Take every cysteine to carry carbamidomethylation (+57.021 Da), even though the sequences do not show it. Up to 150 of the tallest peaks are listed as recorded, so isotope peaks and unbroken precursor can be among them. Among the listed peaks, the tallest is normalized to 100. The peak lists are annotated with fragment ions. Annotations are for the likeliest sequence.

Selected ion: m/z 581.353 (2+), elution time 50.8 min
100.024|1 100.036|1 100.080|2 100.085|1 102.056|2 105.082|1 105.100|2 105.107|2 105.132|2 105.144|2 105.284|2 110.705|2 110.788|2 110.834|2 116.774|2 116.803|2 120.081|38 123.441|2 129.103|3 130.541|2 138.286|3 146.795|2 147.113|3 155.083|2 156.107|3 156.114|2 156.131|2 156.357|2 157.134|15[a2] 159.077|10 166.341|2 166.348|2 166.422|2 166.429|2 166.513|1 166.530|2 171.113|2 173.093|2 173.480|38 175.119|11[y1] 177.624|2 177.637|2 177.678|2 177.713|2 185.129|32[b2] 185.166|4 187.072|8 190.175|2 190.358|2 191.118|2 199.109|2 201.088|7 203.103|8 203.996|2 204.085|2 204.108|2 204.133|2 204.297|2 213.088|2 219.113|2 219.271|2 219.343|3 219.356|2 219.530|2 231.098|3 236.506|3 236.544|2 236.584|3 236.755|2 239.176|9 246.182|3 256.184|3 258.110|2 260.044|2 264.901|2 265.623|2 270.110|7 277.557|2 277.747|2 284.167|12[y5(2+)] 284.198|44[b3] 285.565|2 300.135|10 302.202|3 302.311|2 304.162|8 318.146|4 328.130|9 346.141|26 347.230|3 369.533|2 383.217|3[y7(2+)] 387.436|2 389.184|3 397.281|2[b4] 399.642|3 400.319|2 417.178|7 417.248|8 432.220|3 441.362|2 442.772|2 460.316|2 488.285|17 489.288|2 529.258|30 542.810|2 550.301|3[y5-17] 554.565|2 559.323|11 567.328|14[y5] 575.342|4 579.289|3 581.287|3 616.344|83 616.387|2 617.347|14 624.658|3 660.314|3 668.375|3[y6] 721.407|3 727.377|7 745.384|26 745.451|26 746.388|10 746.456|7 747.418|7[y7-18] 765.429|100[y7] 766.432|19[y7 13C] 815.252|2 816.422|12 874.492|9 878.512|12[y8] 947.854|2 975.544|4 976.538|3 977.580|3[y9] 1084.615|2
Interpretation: AIVIPTPPTPR
Estimated probability: 0.99
PTMs: none
Intensity explained: 30%
Cleavages seen: 6 of 10
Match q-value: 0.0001
From protein: Transcriptional regulator, putative (DVU_3131, Q726H7)
Location: 79-89
Taxon: Nitratidesulfovibrio vulgaris
Precursor neutral mass: 1160.691 Da

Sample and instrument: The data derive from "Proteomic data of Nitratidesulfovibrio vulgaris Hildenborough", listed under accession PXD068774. In terms of species, the sample is from Nitratidesulfovibrio vulgaris str. Hildenborough. Protease for the digest: trypsin. MS instrument: Orbitrap Fusion | fragmentation: HCD.